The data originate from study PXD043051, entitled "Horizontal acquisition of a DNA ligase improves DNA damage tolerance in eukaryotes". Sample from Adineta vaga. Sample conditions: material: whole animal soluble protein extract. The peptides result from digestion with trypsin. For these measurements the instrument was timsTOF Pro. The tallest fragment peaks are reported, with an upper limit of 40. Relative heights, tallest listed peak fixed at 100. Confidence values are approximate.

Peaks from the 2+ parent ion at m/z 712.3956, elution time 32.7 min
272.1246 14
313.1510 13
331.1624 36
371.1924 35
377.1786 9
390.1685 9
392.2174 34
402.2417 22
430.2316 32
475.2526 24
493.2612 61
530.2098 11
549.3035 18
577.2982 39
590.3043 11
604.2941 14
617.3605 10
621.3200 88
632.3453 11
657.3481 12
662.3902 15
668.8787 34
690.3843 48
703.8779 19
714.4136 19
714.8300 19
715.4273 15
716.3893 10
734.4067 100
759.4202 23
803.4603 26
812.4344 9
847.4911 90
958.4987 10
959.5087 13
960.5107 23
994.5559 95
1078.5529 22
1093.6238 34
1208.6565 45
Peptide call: SKDVFIIQTGSTK
Certainty: almost certain
Molecular formula: C63H106N16O21; Share of listed intensity explained: 77%; Precursor neutral mass: 1422.777 Da
Peaks accounted for:
- 734.4067: y7
- 994.5559: y9
- 847.4911: y8
- 621.3200: y6
- 493.2612: y5
- 690.3843: b6
- 1208.6565: y11
- 577.2982: b5
- 331.1624: b3
- 668.8787: y12²⁺
- 392.2174: y4
- 1093.6238: y10
- 430.2316: b4
- 803.4603: b7
- 475.2526: y5-H2O
- 402.2417: b7²⁺
- 703.8779: parent-NH3²⁺
- 549.3035: a5
- 662.3902: a6
- 604.2941: y6-NH3
- 313.1510: b3-H2O
- 716.3893: y7-H2O